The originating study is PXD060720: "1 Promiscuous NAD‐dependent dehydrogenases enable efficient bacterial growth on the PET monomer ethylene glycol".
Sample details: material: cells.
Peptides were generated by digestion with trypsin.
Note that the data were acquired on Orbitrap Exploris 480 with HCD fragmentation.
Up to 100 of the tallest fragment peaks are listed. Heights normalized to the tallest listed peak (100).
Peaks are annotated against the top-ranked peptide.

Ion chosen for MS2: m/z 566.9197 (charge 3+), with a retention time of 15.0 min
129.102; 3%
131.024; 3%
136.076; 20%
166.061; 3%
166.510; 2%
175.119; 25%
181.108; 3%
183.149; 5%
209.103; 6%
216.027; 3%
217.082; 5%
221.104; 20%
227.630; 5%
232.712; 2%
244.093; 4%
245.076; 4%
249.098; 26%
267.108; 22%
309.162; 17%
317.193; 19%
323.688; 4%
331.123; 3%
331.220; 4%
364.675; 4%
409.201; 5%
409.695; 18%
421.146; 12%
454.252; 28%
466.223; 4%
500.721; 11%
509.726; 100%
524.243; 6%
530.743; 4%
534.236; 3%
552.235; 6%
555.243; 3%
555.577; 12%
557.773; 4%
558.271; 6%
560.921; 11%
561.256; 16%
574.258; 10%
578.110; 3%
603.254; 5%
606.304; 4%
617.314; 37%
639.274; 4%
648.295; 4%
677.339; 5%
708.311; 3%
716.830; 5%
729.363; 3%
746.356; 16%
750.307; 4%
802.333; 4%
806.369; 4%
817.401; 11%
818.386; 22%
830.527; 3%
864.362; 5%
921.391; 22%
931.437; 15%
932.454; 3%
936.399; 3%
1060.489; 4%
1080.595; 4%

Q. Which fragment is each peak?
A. 617.31: y5, 454.25: y4, 249.10: b2-H2O, 175.12: y1, 267.11: b2, 136.08: imm(Y), 317.19: y3, 309.16: y5(2+), 561.26: precursor-H2O(3+) isotope, 746.36: y6, 931.44: y8, 421.15: b4-H2O, 817.40: y7, 560.92: precursor-H2O(3+), 574.26: y10(2+), 209.10: internal HA, 524.24: a5, 552.24: b5, 217.08: internal SE, 227.63: y4(2+), 716.83: y13(2+), 409.20: y7(2+), 750.31: b7-H2O, 1060.49: y9, 466.22: y8(2+), 530.74: y9(2+), 364.68: y6-H2O(2+), 639.27: b6, 244.09: internal EN, 534.24: b5-H2O, 708.31: y13-NH3(2+), 331.12: internal SEN, 181.11: internal HA-CO

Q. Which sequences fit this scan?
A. EHGDLSENAEYHAAR
Confidence in the match: 0.99

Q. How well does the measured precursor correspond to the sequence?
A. Theoretical m/z = 566.9204, thus error = -1.2 ppm.

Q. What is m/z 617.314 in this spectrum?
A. It is y5 at m/z 617.314: the last 5 residues (YHAAR), charge 1+.